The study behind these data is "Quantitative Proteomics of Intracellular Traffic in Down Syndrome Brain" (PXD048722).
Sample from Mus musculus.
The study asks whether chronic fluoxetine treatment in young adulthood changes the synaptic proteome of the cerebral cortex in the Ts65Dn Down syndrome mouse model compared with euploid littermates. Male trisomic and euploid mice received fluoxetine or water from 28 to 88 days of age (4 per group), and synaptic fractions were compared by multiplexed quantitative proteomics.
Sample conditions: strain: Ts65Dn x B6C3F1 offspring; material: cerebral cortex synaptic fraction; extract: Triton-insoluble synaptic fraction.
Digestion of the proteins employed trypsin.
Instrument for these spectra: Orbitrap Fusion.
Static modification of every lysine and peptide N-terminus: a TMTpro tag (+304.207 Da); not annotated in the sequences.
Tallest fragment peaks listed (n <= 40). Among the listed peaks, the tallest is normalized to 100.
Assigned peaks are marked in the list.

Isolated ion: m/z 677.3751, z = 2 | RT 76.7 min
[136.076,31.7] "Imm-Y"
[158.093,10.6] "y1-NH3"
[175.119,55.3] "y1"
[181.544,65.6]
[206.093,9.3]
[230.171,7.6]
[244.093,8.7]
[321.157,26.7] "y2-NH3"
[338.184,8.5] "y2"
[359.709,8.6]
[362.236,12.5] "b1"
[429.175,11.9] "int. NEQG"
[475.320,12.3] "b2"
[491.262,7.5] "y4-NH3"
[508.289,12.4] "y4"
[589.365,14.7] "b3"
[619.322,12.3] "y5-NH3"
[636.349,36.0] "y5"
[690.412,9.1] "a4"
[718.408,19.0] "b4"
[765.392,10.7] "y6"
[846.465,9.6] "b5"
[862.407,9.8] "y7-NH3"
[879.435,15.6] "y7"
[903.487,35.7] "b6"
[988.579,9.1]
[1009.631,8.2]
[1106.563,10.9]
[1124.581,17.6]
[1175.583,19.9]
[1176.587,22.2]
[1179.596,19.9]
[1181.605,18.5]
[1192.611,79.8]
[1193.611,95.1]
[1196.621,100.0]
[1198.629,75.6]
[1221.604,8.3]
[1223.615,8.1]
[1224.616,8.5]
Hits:
- GINEQGLYR - 0.99
Mods: only the fixed ones | Mass error: -1.2 ppm | Share of listed intensity explained: 38% | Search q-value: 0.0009 | Source protein: Rho GTPase-activating protein 26 (Arhgap26, Q6ZQ82) | Protein's organism: Mus musculus | Observed mass: 1352.736 Da